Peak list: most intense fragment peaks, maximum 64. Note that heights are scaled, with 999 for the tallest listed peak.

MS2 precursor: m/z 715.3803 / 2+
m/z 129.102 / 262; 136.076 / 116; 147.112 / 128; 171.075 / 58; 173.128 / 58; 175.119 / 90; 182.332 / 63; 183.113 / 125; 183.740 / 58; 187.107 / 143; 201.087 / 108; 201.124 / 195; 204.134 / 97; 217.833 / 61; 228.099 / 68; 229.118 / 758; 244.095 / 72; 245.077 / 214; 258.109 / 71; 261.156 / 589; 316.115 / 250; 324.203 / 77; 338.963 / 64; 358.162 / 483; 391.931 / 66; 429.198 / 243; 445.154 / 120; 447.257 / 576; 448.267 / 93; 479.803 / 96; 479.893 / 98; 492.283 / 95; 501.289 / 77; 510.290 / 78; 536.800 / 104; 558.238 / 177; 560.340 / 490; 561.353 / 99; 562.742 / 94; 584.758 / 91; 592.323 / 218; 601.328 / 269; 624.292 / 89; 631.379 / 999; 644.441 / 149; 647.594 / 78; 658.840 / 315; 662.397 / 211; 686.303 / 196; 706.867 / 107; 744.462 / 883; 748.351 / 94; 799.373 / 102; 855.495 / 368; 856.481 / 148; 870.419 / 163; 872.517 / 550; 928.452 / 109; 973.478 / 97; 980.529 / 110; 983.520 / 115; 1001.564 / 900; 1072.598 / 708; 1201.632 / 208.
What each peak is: 147.112 [y1 +K]; 204.134 [y2 +G]; 261.156 [y3 +G]; 447.257 [y4 +K(cm)]; 560.340 [y5 +L]; 631.379 [y6 +A]; 744.462 [y7 +L]; 872.517 [y8 +Q]; 1001.564 [y9 +E]; 501.289 [y9^2]; 1072.598 [y10 +A]; 536.800 [y10^2]; 1201.632 [y11 +E]; 601.328 [y11^2]; 658.840 [y12^2 +D]; 229.118 [b2 +LD]; 358.162 [b3 +E]; 429.198 [b4 +A]; 558.238 [b5 +E]; 686.303 [b6 +Q]; 799.373 [b7 +L]; 870.419 [b8 +A]; 129.102 [y1-H2O]; 187.107 [y2-NH3]; 855.495 [y8-NH3]; 492.283 [y9-H2O^2]; 592.323 [y11-H2O^2]; 201.124 [a2]; 706.867 [p-NH3^2]; 201.087 [int. EA]; 245.077 [int. DE]; 258.109 [int. EQ]; 316.115 [int. DEA]; 445.154 [int. DEAE]
Leading candidate: LDEAEQLALK(cm)GGK, very low, 35%; else LDEAEQIALK(cm)GGK, very low, 35%; else something unlisted, very low, 30%

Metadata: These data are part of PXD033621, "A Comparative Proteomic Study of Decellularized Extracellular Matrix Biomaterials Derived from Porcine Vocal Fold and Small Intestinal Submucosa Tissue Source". Sample: Sus scrofa. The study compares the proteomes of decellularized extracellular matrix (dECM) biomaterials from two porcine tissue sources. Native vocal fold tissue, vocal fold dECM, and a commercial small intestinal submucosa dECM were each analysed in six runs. Experimental condition: material: vocal fold; treatment: native (not decellularized). The proteins underwent trypsin digestion. Instrument used: Orbitrap Fusion.